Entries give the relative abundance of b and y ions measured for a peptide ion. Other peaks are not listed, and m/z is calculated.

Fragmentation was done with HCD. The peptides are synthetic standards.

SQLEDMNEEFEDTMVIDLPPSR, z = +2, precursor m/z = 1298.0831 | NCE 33
BEGIN PEAKS
175.119 (18) (y1)
216.098 (39) (b2)
329.182 (21) (b3)
456.257 (100) (y4)
569.341 (91) (y5)
684.367 (23) (y6)
797.452 (29) (y7)
1372.678 (19) (y12)
END PEAKS

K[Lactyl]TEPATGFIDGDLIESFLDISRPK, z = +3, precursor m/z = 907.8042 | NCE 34
BEGIN PEAKS
147.113 (6) (y1)
244.166 (18) (y2)
300.695 (2) (y5^2)
302.171 (60) (b2)
400.267 (7) (y3)
414.751 (2) (y7^2)
431.214 (57) (b3)
452.724 (4) (b8^2)
487.299 (31) (y4)
509.266 (5) (b9^2)
528.266 (3) (b4)
531.801 (2) (y9^2)
596.322 (2) (y10^2)
599.304 (6) (b5)
600.383 (62) (y5)
700.351 (7) (b6)
715.410 (52) (y6)
757.373 (13) (b7)
795.430 (9) (y14^2)
828.494 (46) (y7)
852.944 (9) (y15^2)
904.441 (19) (b8)
909.486 (12) (y16^2)
975.562 (29) (y8)
983.020 (8) (y17^2)
1011.531 (12) (y18^2)
1017.525 (5) (b9)
1062.055 (17) (y19^2)
1062.594 (80) (y9)
1097.573 (10) (y20^2)
1132.552 (3) (b10)
1146.099 (48) (y21^2)
1191.637 (100) (y10)
1210.621 (3) (y22^2)
1304.600 (9) (b12)
1304.721 (49) (y11)
1417.805 (22) (y12)
1532.832 (7) (y13)
1589.853 (33) (y14)
1704.880 (35) (y15)
1817.964 (10) (y16)
1965.033 (4) (y17)
END PEAKS

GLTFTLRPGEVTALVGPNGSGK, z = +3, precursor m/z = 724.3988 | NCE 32
BEGIN PEAKS
147.113 (92) (y1)
171.113 (63) (b2)
204.134 (28) (y2)
272.160 (32) (b3)
291.166 (9) (y3)
348.188 (100) (y4)
419.229 (15) (b4)
462.231 (3) (y5)
472.272 (20) (b9^2)
536.793 (6) (b10^2)
586.327 (31) (b11^2)
633.361 (16) (b6)
636.851 (17) (b12^2)
672.370 (11) (b13^2)
715.373 (78) (y8)
728.912 (28) (b14^2)
778.446 (33) (b15^2)
789.462 (36) (b7)
806.956 (10) (b16^2)
950.518 (3) (y19^2)
984.531 (21) (b20^2)
1000.542 (3) (y11)
1072.579 (23) (b10)
1171.647 (5) (b11)
1272.695 (10) (b12)
1343.732 (42) (b13)
1456.816 (30) (b14)
END PEAKS

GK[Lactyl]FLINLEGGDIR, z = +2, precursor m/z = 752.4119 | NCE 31
BEGIN PEAKS
175.119 (24) (y1)
258.145 (100) (b2)
288.203 (84) (y2)
403.230 (3) (y3)
405.213 (80) (b3)
437.225 (1) (y8^2)
460.251 (8) (y4)
494.279 (3) (b8^2)
517.273 (26) (y5)
518.297 (24) (b4)
623.843 (1) (y11^2)
631.381 (5) (b5)
646.315 (27) (y6)
665.356 (1) (b12^2)
723.901 (1) (y12^2)
745.424 (2) (b6)
759.400 (19) (y7)
858.508 (3) (b7)
873.442 (70) (y8)
986.527 (49) (y9)
1044.572 (2) (b9)
1099.611 (28) (y10)
1246.679 (26) (y11)
END PEAKS

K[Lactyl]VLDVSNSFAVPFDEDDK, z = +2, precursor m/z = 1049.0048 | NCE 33
BEGIN PEAKS
147.113 (3) (y1)
262.140 (6) (y2)
300.192 (25) (b2)
377.167 (5) (y3)
413.276 (9) (b3)
506.209 (8) (y4)
528.303 (18) (b4)
621.236 (10) (y5)
627.371 (4) (b5)
692.307 (1) (y12^2)
714.403 (1) (b6)
768.305 (5) (y6)
865.357 (100) (y7)
915.478 (1) (b8)
964.426 (12) (y8)
1035.463 (6) (y9)
1182.531 (5) (y10)
1269.563 (4) (y11)
1383.606 (2) (y12)
1470.638 (5) (y13)
1569.707 (2) (y14)
1684.734 (1) (y15)
1797.818 (2) (y16)
END PEAKS

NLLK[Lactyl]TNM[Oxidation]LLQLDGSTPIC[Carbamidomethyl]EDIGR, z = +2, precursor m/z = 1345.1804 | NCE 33
BEGIN PEAKS
175.119 (56) (y1)
228.134 (97) (b2)
232.140 (56) (y2)
341.218 (91) (b3)
345.224 (100) (y3)
460.251 (47) (y4)
541.334 (31) (b4)
589.294 (23) (y5)
903.460 (27) (b7)
1204.563 (23) (y11)
END PEAKS